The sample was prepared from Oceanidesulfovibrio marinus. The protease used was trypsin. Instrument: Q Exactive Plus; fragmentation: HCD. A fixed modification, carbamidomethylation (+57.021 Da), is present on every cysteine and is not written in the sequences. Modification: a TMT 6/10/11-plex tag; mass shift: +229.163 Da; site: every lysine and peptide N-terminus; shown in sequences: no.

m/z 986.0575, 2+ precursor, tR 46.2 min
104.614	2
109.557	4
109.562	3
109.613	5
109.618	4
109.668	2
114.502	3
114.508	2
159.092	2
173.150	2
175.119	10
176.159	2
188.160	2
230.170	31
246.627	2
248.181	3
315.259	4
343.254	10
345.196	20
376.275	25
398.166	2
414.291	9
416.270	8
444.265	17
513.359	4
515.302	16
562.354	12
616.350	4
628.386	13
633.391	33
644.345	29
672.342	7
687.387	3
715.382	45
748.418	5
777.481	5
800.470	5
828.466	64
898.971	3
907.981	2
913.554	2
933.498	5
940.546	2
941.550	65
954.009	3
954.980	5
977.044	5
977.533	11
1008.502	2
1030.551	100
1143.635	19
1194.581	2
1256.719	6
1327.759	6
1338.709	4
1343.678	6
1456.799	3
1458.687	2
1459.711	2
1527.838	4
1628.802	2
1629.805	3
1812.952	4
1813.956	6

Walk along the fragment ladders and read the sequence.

For the precursor at m/z 986.0575 in charge state 2+, the neutral mass is 1970.100 Da.

Here is the y series, read from the C-terminus and starting from water plus a proton (19.018):
y1 376.275: +357.257 = K(+229.16)
y2 562.354: +186.079 = W
y3 633.391: +71.037 = A
y4 748.418: +115.027 = D
y6 933.498: +185.080 = a gap that could be A + N, or G + Q
y7 1030.551: +97.053 = P
y8 1143.635: +113.084 = L/I
y9 1256.719: +113.084 = L/I
y10 1327.759: +71.040 = A
y11 1456.799: +129.040 = E
y12 1527.838: +71.039 = A
Delta mass, final y ion to intact peptide (MH+): 443.27 = a gap that could be D + V, after taking off the terminal +229.16

From the N-terminus, the b series, with one proton (1.007) as its origin:
b1 345.196: +344.189 = D with the terminal +229.16
b2 444.265: +99.069 = V
b3 515.302: +71.037 = A
b4 644.345: +129.043 = E
b5 715.382: +71.037 = A
b6 828.466: +113.084 = L/I
b7 941.550: +113.084 = L/I
b ion 1338.709: +397.159 = a gap, left open
Spacing between the final b ion and MH+ minus water: 614.39 = a gap, left open

Sequence with mass gaps: DVAEALLP<gap 185.080>DAWK. Read L as L or I.

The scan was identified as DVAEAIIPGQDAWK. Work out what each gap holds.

GQ weighs 185.080, for the gap of 185.080.
Whole peptide: calculated 1970.088 Da, measured 1970.100.

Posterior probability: 99%
Assigned peaks: immonium W = 159.092, whole tag = 230.170, b1 = 345.196, y1 = 376.275, internal PGQD = 398.166, a2 = 416.270, b2 = 444.265, b3 = 515.302, y2 = 562.354, a4 = 616.350, y3 = 633.391, b4 = 644.345, a5 = 687.387, b5 = 715.382, y4 = 748.418, a6 = 800.470, b6 = 828.466, a7 = 913.554, y6 = 933.498, b7 = 941.550, precursor-H2O 2+ = 977.044, precursor-NH3 2+ = 977.533, y7 = 1030.551, y8 = 1143.635, y9 = 1256.719, y10 = 1327.759, b11 = 1338.709, y11 = 1456.799, y12 = 1527.838